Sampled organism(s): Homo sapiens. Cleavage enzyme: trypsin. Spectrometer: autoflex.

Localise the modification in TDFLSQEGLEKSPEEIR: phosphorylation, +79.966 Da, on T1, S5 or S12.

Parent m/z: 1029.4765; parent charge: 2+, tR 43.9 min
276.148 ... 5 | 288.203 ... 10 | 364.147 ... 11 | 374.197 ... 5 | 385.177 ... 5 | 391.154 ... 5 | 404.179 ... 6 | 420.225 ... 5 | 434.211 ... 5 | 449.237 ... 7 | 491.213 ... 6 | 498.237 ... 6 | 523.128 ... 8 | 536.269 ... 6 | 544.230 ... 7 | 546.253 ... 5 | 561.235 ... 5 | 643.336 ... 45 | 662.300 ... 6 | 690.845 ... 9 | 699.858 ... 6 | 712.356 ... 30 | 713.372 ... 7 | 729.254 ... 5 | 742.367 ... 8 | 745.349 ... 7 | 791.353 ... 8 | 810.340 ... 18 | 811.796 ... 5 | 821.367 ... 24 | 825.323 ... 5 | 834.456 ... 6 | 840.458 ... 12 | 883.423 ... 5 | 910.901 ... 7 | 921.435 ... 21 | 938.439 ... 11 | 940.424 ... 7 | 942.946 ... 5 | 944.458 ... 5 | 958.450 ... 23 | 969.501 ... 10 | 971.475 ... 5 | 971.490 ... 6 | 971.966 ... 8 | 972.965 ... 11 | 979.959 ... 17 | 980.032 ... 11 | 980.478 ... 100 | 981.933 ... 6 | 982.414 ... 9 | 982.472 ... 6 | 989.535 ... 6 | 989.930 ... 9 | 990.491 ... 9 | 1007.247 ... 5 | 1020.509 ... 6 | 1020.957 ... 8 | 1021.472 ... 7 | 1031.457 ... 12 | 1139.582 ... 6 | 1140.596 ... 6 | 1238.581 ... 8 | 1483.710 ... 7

Fits S12, not S5: y6 at 810.340 and y7 at 938.439. Take b3 at 364.147, y6 at 810.340 and y15^2 at 921.435: this evidence fits S12 and not T1. The modified site is S12, giving TDFLSQEGLEKS(+79.97)PEEIR.

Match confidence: 99%
Peaks accounted for:
y2 +IR: 288.203
y5 +PEE: 643.336
y6 +S(+79.97): 810.340
y7 +K: 938.439
y13^2: 791.353
y15^2 +FL: 921.435
b3 +TDF: 364.147
b7: 821.367
y6-H3PO4: 712.356
y7-H3PO4: 840.458
y8-H3PO4: 969.501
y13-H3PO4: 1483.710
y13-H3PO4^2: 742.367
b5-H2O: 546.253
p-H3PO4^2: 980.478
p-NH3^2: 1020.957